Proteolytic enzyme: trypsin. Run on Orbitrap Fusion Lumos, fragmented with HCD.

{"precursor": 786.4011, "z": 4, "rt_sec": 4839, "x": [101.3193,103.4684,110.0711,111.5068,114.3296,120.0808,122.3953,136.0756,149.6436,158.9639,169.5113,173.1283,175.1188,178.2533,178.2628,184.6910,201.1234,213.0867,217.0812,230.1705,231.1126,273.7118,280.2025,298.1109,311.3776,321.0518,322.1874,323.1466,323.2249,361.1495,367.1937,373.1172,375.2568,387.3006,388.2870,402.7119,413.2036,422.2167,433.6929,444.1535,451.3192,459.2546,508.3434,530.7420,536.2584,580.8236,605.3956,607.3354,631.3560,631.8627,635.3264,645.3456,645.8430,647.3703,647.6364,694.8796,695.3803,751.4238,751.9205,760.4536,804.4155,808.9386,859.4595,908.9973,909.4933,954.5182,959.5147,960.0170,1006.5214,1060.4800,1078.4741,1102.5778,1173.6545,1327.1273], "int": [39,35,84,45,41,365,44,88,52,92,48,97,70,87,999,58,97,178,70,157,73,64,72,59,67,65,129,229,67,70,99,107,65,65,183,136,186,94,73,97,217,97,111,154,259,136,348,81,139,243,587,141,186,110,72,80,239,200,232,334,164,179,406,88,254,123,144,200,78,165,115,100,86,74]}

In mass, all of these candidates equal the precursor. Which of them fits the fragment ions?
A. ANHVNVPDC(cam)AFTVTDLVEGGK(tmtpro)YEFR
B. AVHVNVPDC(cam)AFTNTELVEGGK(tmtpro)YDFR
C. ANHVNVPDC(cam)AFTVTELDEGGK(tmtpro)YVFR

Option A: ANHVNVPDC(cam)AFTVTDLVEGGK(tmtpro)YEFR. b and y ions with a match: 15 for A, 4 for B and 12 for C.

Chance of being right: 90%
Assignments: 175.1188 (y_1), 322.1874 (y_2), 580.8236 (y_7^2+), 645.3456 (y_8^2+), 694.8796 (y_9^2+), 751.4238 (y_10^2+), 808.9386 (y_11^2+), 859.4595 (y_12^2+), 908.9973 (y_13^2+), 959.5147 (y_14^2+), 323.1466 (b_3), 422.2167 (b_4), 536.2584 (b_5), 635.3264 (b_6), 1078.4741 (b_10), 530.7420 (b_10-H2O^2+), 607.3354 (a_6), 373.1172 (internal PDC(cam)), 444.1535 (internal PDC(cam)A), 110.0711 (immonium H), 120.0808 (immonium F), 136.0756 (immonium Y), 645.8430 (y_8^2+ isotope), 751.9205 (y_10^2+ isotope), 960.0170 (y_14^2+ isotope)